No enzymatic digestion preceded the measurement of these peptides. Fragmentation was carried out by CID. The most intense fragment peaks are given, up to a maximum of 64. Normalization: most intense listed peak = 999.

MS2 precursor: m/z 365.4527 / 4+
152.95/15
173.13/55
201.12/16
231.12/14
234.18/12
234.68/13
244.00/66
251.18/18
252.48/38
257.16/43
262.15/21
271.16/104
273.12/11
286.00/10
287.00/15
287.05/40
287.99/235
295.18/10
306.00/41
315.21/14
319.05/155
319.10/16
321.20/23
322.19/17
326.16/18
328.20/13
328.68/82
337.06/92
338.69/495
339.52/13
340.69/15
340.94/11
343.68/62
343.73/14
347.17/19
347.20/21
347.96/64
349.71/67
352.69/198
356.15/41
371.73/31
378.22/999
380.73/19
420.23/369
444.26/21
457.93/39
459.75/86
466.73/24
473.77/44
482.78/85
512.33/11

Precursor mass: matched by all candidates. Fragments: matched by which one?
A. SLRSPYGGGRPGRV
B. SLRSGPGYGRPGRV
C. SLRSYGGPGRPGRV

A (SLRSPYGGGRPGRV). b and y ions matched: 11 for A, 5 for B and 5 for C.

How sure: firm
Annotation:
173.13 a2
201.12 b2
252.48 y8 3+
257.16 y2-NH3
262.15 b5-H2O 2+
271.16 b5 2+
321.20 y6 2+
343.68 b6-H2O 2+
349.71 y7 2+
352.69 b6 2+
378.22 y8 2+
420.23 y12 3+
444.26 b4
457.93 y13 3+
459.75 y9 2+